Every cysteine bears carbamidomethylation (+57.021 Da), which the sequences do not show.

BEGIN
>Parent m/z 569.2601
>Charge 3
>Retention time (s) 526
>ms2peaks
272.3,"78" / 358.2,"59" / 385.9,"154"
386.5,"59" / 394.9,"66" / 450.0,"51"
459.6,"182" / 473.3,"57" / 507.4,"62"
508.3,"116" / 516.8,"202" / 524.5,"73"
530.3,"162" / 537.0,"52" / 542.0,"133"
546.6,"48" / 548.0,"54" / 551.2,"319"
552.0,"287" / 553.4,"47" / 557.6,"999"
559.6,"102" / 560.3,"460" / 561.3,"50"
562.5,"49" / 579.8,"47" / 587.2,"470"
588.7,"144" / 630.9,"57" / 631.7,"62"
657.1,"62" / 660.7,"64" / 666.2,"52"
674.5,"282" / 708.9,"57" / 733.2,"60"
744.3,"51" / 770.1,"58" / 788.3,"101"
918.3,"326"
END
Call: SNRPS(fo)YGQNSGGSNPR - 55%; or S(fo)NRPSYGQNSGGSNPR - 30%
The peaks do not settle the modification site.
Precursor neutral mass: 1704.758 Da
Fragment ions, taking the likeliest candidate: y2 (272.3) | b3 (358.2) | y8^2+ (394.9) | b8^2+ (459.6) | y4 (473.3) | b9^2+ (516.8) | y5 (530.3) | b10-H2O^2+ (551.2) | b10^2+ (560.3) | y6 (587.2) | b11^2+ (588.7) | b13^2+ (660.7) | y7 (674.5) | b6 (733.2) | y8 (788.3) | b8 (918.3)

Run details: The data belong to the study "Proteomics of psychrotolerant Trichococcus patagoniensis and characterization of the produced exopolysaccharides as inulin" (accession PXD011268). Sample source (organism): Trichococcus patagoniensis. Sample conditions: strain: DSM 18806T; material: cells; treatment: growth at 30 °C; extract: French press lysate, in-gel tryptic digest; fraction: gel slice a. Enzyme used for proteolysis: trypsin. Instrument: LTQ Orbitrap, CID. Fragment m/z values are accurate only to about 0.5.